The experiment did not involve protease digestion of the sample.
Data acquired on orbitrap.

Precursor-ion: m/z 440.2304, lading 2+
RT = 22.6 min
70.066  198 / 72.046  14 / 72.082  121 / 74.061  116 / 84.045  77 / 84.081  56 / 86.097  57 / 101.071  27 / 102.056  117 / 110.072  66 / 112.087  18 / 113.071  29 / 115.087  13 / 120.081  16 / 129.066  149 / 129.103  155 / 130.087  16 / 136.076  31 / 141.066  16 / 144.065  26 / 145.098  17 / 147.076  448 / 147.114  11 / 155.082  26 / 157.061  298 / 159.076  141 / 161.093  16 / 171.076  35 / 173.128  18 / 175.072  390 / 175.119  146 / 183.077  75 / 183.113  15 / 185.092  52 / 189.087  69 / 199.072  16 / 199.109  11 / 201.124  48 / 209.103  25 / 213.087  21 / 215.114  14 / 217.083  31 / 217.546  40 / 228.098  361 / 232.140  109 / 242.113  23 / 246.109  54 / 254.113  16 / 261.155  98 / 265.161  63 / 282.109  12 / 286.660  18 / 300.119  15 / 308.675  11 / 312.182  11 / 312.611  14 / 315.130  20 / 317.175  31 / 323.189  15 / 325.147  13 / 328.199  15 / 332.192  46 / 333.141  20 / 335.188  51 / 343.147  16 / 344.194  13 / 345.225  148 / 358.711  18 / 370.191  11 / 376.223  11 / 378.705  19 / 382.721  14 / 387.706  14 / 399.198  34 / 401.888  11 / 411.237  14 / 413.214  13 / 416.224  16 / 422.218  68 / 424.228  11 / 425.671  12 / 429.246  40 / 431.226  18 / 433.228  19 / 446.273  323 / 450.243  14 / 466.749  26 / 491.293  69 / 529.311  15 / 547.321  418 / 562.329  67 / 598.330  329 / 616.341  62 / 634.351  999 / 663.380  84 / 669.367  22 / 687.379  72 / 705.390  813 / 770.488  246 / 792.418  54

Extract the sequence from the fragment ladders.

Precursor: m/z 440.2304; charge: 2+; neutral mass: 878.446 Da.

y series, C-terminal end first, starting from the mass of water plus a proton (19.018):
y1 175.119: +156.101 = R
y2 232.140: +57.021 = G
y3 345.225: +113.085 = L/I
y4 446.273: +101.048 = T
y5 547.321: +101.048 = T
y6 634.351: +87.030 = S
y7 705.390: +71.039 = A
y8 792.418: +87.028 = S
What remains between the final y ion and the whole peptide (MH+)? 87.04 = S

b-ion ladder, read starting at the N-terminus, from a single proton (1.007):
b2 175.072: +174.065 = a gap (could be A + C, or S + S, in either order)
b3 246.109: +71.037 = A
b4 333.141: +87.032 = S

Result: SSASTTLGR, 878.446 Da (calculated). Telling L from I takes more than these masses.

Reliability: 99%
Interpreted peaks:
175.119 y1
232.140 y2
345.225 y3
446.273 y4
547.321 y5
634.351 y6
705.390 y7
792.418 y8
175.072 b2
246.109 b3
333.141 b4
215.114 y2-17
328.199 y3-17
429.246 y4-17
529.311 y5-18
265.161 y5-18^2
616.341 y6-18
308.675 y6-18^2
687.379 y7-18
344.194 y7-18^2
387.706 y8-18^2
157.061 b2-18
228.098 b3-18
315.130 b4-18
147.076 a2
431.226 precursor-18^2
141.066 SA-18 internal
159.076 SA internal
161.093 ST-28 internal
171.076 ST-18 internal
189.087 ST internal
74.061 immonium T
86.097 immonium L/I
112.087 immonium R-17